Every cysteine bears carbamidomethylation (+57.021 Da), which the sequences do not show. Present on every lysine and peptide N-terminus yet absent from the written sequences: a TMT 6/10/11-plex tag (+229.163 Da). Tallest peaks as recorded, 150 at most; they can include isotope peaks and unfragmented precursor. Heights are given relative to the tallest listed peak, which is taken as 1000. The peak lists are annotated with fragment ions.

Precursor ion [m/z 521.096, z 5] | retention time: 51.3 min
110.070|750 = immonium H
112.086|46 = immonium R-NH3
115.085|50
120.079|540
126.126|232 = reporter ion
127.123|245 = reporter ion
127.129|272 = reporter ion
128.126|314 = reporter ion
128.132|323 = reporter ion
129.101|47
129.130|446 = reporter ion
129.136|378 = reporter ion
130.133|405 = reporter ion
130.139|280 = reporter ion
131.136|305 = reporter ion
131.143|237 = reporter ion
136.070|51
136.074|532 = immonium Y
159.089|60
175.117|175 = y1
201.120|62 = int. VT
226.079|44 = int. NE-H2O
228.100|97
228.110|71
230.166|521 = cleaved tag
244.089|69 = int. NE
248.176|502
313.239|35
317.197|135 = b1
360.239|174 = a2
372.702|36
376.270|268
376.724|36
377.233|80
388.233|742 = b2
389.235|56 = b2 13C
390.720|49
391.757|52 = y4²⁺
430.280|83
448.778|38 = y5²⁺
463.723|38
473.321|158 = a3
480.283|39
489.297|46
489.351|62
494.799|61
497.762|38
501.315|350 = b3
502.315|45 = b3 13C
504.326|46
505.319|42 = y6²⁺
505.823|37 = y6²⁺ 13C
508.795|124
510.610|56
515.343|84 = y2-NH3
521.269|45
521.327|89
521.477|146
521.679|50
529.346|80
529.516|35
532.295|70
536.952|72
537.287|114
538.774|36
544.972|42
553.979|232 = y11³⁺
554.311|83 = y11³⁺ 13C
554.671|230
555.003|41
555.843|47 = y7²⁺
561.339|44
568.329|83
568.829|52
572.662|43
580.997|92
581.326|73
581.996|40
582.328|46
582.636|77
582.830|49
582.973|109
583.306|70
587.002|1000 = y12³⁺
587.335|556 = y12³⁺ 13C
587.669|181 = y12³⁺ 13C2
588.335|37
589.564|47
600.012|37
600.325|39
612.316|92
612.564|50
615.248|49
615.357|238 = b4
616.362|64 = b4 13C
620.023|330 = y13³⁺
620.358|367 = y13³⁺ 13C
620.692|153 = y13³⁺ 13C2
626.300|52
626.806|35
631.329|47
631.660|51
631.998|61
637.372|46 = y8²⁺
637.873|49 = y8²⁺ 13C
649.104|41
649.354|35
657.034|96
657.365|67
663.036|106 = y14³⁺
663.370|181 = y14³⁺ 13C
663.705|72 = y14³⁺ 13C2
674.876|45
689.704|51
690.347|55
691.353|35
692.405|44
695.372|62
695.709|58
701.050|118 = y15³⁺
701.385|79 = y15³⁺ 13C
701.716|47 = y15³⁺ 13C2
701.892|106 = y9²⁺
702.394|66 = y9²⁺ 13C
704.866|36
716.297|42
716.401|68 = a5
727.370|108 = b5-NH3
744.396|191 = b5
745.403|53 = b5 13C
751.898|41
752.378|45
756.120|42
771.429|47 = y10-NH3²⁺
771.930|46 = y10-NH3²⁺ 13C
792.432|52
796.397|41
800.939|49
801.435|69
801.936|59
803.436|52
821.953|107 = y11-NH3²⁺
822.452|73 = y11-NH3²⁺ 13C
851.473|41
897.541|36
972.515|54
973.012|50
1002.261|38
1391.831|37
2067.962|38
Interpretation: SAINEVVTREYTINIHKR (prob. 0.99)
Formula: C109[13C]8H195N31[15N]2O33
Calculated mass: 2600.4804 Da
Intensity explained: 66%
Protein's organism: Mus musculus

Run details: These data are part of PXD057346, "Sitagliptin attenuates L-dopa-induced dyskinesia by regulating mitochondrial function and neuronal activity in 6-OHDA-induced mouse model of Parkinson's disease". The sample was taken from Mus musculus. Conditions of this sample: run type: fraction series; material: striatum; mixed conditions: vehicle + L-dopa and sitagliptin + L-dopa; fraction: fraction 07. Digestion was done with trypsin. How were the spectra acquired? On Orbitrap Exploris 240, using HCD.